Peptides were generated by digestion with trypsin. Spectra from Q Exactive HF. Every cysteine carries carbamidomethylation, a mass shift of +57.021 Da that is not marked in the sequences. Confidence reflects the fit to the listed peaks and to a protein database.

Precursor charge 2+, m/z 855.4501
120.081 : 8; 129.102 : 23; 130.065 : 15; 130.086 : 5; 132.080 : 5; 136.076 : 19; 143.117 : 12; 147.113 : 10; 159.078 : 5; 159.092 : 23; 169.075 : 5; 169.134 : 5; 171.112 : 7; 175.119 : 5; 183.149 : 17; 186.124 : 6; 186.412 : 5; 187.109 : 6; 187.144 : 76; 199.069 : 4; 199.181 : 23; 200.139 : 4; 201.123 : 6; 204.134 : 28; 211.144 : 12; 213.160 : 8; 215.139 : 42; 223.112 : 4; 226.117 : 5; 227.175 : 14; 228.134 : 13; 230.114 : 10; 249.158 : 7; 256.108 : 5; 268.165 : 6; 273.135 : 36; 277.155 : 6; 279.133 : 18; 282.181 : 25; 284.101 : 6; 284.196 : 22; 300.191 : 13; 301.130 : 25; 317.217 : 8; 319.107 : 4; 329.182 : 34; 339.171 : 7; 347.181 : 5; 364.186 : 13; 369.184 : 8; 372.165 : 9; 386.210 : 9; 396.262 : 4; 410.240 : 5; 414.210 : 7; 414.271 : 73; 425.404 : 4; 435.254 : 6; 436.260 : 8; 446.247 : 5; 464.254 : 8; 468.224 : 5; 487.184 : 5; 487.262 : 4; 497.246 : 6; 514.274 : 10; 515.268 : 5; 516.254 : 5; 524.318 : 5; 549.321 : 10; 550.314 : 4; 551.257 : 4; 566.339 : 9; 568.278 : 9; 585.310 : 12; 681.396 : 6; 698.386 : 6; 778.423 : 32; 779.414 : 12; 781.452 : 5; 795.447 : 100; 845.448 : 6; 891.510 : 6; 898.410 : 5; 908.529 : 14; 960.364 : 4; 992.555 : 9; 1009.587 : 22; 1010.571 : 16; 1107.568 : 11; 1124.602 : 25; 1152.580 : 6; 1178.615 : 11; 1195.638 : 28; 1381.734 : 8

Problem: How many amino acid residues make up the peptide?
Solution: It contains 15 residues.

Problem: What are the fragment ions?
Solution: 230.114 -> y2; 386.210 -> y3; 514.274 -> y4; 585.310 -> y5; 698.386 -> y6; 795.447 -> y7; 908.529 -> y8; 1009.587 -> y9; 1124.602 -> y10; 1195.638 -> y11; 1381.734 -> y12; 215.139 -> b2; 329.182 -> b3; 515.268 -> b4; 369.184 -> y3-17; 778.423 -> y7-17; 891.510 -> y8-17; 446.247 -> y8-17(2+); 992.555 -> y9-17; 497.246 -> b4-18; 568.278 -> b5-18; 1107.568 -> b10-18; 1178.615 -> b11-18; 187.144 -> a2; 183.149 -> int(LP-28); 200.139 -> int(LN-28); 211.144 -> int(LP); 228.134 -> int(LN); 273.135 -> int(NW-28); 282.181 -> int(PLA); 301.130 -> int(NW); 372.165 -> int(NWA); 410.240 -> int(PLAQ); 414.210 -> int(LNW); 566.339 -> int(PLAQR); 159.092 -> imm W

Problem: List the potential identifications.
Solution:
  TLNWADTLPLAQRPN (secure, 99%)

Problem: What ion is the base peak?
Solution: mz=795.447; ion=y7; description=the last 7 residues (PLAQRPN), charge 1+

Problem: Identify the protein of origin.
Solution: Hydrolase (PMI0600, B4ESU0, Proteus mirabilis), residues 124 to 138.